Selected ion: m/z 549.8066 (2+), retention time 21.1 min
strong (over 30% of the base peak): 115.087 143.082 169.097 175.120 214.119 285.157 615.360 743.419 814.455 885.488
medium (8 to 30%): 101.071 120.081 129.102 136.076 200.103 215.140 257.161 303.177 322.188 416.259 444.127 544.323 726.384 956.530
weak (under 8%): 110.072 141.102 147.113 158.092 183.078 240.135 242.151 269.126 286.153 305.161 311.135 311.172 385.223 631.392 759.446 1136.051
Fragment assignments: 143.082 (b2), 814.455 (y7), 214.119 (b3), 115.087 (a2), 615.360 (y5), 743.419 (y6), 885.488 (y8), 175.120 (y1), 285.157 (b4), 956.530 (y9), 200.103 (internal AQ), 544.323 (y4), 416.259 (y3), 257.161 (a4), 101.071 (immonium Q), 303.177 (y2), 158.092 (y1-NH3), 242.151 (internal QL), 286.153 (y2-NH3)
Proposed peptides:
1. AAAAAQAQLQR: 0.99
Mass error: +4.1 ppm
Protein match: Exonuclease SbcC (HMPREF9195_00400, A0AA87NNE3)
Residues: 381-391
Measured neutral mass: 1097.599 Da
Residues the ladder does not order: none

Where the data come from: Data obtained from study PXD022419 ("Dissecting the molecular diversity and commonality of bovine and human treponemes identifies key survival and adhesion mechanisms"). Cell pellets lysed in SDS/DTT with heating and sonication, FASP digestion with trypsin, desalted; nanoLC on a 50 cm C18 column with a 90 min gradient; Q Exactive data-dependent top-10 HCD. Experimental condition: material: cell pellet. Proteins were proteolysed with trypsin. Data were collected on Q Exactive.